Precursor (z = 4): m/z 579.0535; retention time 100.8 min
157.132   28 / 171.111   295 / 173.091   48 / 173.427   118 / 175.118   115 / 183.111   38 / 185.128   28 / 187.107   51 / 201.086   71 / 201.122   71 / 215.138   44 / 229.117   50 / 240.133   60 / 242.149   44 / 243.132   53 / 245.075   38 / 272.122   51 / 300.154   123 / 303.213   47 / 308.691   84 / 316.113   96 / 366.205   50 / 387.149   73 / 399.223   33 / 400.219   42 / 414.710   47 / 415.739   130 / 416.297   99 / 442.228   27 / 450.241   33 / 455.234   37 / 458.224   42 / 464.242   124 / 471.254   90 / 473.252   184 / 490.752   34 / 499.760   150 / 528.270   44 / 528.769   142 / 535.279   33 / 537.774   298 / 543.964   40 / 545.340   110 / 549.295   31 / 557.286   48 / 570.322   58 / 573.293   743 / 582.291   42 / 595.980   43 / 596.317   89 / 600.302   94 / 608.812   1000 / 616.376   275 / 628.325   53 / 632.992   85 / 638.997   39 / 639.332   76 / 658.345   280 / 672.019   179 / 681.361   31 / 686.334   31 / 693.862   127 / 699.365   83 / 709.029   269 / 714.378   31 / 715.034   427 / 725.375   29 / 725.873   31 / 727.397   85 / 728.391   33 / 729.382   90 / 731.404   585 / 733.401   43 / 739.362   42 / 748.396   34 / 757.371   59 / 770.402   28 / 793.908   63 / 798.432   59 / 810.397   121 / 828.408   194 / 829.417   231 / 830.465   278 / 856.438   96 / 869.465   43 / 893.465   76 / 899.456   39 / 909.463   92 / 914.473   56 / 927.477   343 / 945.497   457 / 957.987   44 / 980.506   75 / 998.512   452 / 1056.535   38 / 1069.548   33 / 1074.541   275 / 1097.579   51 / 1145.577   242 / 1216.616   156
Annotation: [(171.111, "b2"), (173.091, "AE-CO internal"), (175.118, "y1"), (201.086, "AE internal"), (201.122, "EV-CO internal"), (215.138, "IE-CO internal"), (229.117, "EV internal"), (242.149, "AAV internal"), (243.132, "IE internal"), (245.075, "ED internal"), (272.122, "AEA internal"), (300.154, "b3"), (303.213, "y2"), (308.691, "y5++"), (316.113, "AED internal"), (366.205, "y6++"), (387.149, "AAED internal"), (399.223, "b4"), (400.219, "KAEA internal"), (415.739, "y7++"), (416.297, "y3"), (455.234, "b9-H2O++"), (458.224, "EKAE internal"), (464.242, "b9++"), (473.252, "y8++"), (490.752, "b10-H2O++"), (499.760, "b10++"), (528.270, "b5"), (528.769, "y9-H2O++"), (537.774, "y9++"), (545.340, "y4"), (549.295, "b11++"), (573.293, "y10++"), (595.980, "y17+++"), (596.317, "y17+++ isotope"), (600.302, "y11-NH3++"), (608.812, "y11++"), (616.376, "y5"), (638.997, "y18+++"), (639.332, "b6-NH3"), (658.345, "y12++"), (672.019, "y19+++"), (693.862, "y13++"), (714.378, "y6-NH3"), (715.034, "y20+++"), (727.397, "b7"), (729.382, "y14++"), (731.404, "y6"), (793.908, "y15++"), (829.417, "y16++"), (830.465, "y7"), (856.438, "b8"), (893.465, "y17++"), (909.463, "b9-H2O"), (927.477, "b9"), (945.497, "y8"), (957.987, "y18++"), (980.506, "b10-H2O"), (998.512, "b10"), (1056.535, "y9-H2O"), (1074.541, "y9"), (1097.579, "b11"), (1145.577, "y10"), (1216.616, "y11")]
Sequence: GIEVEKAEAAVAAEDVDAELKR (prob. 0.99)
Elemental formula: C98H165N27O37; Precursor error: -0.5 ppm; Share of listed intensity explained: 82%; Bonds covered: 20 of 21; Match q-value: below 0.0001; From protein: Trigger factor (tig, A0A3E2VFI7); Protein positions: 123-144; Order not shown by the fragments: G1-I2

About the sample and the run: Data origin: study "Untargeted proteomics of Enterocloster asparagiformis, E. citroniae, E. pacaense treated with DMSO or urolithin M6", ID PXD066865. The sample: material: cell lysate; treatment: vehicle (DMSO); time: 4 h. For digestion, trypsin was used. Recorded on Orbitrap Fusion.